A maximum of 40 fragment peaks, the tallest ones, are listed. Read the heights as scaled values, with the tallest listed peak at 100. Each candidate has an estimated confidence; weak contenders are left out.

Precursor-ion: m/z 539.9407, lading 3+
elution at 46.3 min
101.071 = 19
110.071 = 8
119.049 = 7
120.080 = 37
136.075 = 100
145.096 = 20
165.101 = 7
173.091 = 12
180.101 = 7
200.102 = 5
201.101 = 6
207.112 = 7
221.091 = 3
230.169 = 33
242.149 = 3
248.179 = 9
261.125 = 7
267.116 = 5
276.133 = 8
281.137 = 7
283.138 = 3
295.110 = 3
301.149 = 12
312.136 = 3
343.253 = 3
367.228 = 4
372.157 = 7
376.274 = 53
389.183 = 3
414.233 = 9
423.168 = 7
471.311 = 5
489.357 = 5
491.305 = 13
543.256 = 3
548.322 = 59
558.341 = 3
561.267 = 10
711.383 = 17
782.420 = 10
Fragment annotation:
- y1 +K(+229.16), 376.274
- y2 +D, 491.305
- y3 +G, 548.322
- y4 +Y, 711.383
- y5 +A, 782.420
- b2 +TA, 173.091
- b3 +Q, 301.149
- b4 +I, 414.233
- b5 +M(+15.99), 561.267
- b3-H2O, 283.138
- b5-H2O, 543.256
- a2, 145.096
- internal-AQ, 200.102
- internal-YG, 221.091
- internal-QI, 242.149
- internal-IM(+15.99), 261.125
- internal-M(+15.99)F-CO, 267.116
- internal-FQ, 276.133
- internal-M(+15.99)F, 295.110
- internal-QIM(+15.99), 389.183
- internal-M(+15.99)FQ, 423.168
- imm Q, 101.071
- imm F, 120.080
- imm Y, 136.075
- whole tag, 230.169
Sequence: TAQIM(+15.99)FQAYGDK(+229.16)
Confidence: secure, 99%
Elemental formula: C69[13C]4H113N16[15N]O22S; Explained intensity: 84%; Taxon: Mus musculus

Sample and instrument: Sample from Mus musculus. Experimental condition: material: CD4+ T cell blasts; extract: streptavidin affinity purification; mixed: p110δ-AviTag vs control pull-down, unstimulated vs TCR-stimulated. Peptides were generated by digestion with trypsin. Instrument used: Q Exactive Plus. Fragmentation used: HCD.